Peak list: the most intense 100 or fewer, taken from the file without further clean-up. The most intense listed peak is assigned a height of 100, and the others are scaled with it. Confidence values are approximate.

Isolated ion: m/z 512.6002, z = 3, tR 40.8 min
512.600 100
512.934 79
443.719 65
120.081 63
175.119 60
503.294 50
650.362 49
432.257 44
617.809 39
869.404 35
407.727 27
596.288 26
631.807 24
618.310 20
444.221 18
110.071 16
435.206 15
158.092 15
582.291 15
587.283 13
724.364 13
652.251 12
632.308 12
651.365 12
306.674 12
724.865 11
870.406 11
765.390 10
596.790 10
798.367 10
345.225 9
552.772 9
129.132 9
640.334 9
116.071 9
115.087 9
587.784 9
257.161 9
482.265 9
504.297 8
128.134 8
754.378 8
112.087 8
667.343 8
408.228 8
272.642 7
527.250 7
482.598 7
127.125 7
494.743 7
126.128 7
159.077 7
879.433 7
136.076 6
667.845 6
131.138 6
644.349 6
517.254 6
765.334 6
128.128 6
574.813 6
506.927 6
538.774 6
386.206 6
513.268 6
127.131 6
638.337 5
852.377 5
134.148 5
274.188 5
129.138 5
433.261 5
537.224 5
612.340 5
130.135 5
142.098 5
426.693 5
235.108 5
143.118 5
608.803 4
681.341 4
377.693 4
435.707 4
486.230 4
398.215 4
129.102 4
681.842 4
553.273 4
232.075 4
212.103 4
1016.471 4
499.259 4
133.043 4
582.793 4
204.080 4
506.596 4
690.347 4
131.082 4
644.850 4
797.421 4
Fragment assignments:
- 175.119: y1 +R
- 274.188: y2 +V
- 345.225: y3 +A
- 432.257: y4 +S
- 503.294: y5 +A
- 650.362: y6 +F
- 765.390: y7 +D
- 879.433: y8 +N
- 574.813: y10^2 +RL
- 232.075: b2 +AC[Carbamidomethyl]
- 272.642: b4^2 +RR
- 386.206: b6^2 +LN
- 443.719: b7^2 +D
- 517.254: b8^2 +F
- 552.772: b9^2 +A
- 596.288: b10^2 +S
- 631.807: b11^2 +A
- 681.341: b12^2 +V
- 158.092: y1-17
- 257.161: y2-17
- 644.349: y11-17^2
- 724.364: y12-17^2
- 527.250: b4-17
- 640.334: b5-17
- 754.378: b6-17
- 377.693: b6-17^2
- 869.404: b7-17
- 435.206: b7-17^2
- 1016.471: b8-17
- 587.283: b10-18^2
- 204.080: a2
- 506.596: p-18^3
- 506.927: p-17^3
- 512.600: p^3
- 131.082: int(AS-28)
- 159.077: int(AS)
- 499.259: int(RLND)
- 112.087: R-17 immonium
- 120.081: F immonium
- 133.043: C(cam) immonium
- 126.128: reporter ion
- 127.125: reporter ion
- 127.131: reporter ion
- 128.128: reporter ion
- 128.134: reporter ion
- 129.132: reporter ion
- 129.138: reporter ion
- 130.135: reporter ion
- 131.138: reporter ion
- 134.148: reporter ion
- 433.261: y4 M+1
- 435.707: b7-17^2 M+1
- 444.221: b7^2 M+1
- 504.297: y5 M+1
- 512.934: p^3 M+1
- 513.268: p^3 M+2
- 553.273: b9^2 M+1
- 587.784: b10-18^2 M+1
- 596.790: b10^2 M+1
- 632.308: b11^2 M+1
- 644.850: y11-17^2 M+1
- 651.365: y6 M+1
- 681.842: b12^2 M+1
- 724.865: y12-17^2 M+1
- 870.406: b7-17 M+1
Peptide: AC[Carbamidomethyl]RRLNDFASAVR
Confidence in the match: 99%
Not ruled out: n/a
Chemical formula: C63H106N24O19S
Monoisotopic mass: 1534.7787 Da
Matched intensity: 77%

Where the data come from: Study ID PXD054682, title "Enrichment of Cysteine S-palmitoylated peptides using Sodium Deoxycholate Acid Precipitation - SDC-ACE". The study covers Acyrthosiphon pisum and Mus musculus. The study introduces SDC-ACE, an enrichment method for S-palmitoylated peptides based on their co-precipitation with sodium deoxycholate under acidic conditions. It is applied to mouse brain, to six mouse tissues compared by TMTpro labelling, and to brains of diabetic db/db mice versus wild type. Conditions of this sample: material: tissue membrane protein fraction (pooled TMT mix of six tissues); tmt channels: kidney, heart, brain, liver, brown adipose tissue, white adipose tissue (2 replicates each), tissue mixture; extract: SDC-ACE enriched de-palmitoylated peptides; method: TMTpro labelling, high pH RP fractionation, Orbitrap Exploris 480, HCD; fraction: high pH fraction 04. The peptides result from digestion with trypsin. Fragmentation method: HCD.